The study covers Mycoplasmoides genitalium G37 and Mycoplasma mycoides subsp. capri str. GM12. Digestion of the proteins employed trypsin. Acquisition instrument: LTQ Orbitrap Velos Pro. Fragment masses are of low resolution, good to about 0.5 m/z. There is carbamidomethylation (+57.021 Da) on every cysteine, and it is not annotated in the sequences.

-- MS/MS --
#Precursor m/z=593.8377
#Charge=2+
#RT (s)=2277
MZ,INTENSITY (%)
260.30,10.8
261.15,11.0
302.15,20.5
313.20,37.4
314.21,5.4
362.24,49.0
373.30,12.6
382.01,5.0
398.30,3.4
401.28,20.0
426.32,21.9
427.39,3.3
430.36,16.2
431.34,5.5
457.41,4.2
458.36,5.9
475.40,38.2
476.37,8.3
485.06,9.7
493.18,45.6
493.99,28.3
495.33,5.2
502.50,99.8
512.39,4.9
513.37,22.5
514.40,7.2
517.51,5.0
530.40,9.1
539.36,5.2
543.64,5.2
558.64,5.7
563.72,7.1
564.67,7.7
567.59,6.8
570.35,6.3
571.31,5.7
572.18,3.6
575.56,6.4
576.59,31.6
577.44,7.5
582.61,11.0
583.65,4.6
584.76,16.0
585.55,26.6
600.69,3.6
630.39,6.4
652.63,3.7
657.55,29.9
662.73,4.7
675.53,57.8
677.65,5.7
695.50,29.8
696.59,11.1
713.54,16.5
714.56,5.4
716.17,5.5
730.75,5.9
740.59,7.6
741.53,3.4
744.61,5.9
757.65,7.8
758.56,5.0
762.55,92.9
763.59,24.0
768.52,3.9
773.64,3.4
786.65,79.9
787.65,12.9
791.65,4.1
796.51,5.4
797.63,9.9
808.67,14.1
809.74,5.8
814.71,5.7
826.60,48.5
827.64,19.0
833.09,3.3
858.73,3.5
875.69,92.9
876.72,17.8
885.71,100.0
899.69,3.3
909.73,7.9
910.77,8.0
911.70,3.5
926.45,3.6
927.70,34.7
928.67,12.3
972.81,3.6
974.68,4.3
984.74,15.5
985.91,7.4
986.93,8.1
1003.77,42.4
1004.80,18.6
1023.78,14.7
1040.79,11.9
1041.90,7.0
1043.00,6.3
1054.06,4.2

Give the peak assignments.
260.30	y2
302.15	b3
373.30	a4 or y3
401.28	b4
430.36	y4
431.34	y4 iso1
493.18	y9++
512.39	b5-H2O
530.40	b5
657.55	y6
768.52	y7-H2O
786.65	y7
787.65	y7 iso1
796.51	b8-H2O
885.71	y8
927.70	b9
928.67	b9 iso1
984.74	y9
985.91	y9 iso1
1040.79	b10
1041.90	b10 iso1

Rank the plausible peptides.
  SDVVENLGILK	0.99

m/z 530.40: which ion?
The peak at m/z 530.40 is the ion b5, which here means the first 5 residues (SDVVE), charge 1+.

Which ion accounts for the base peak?
The ion y8 gives the peak at m/z 885.71; it corresponds to the last 8 residues (VENLGILK), charge 1+.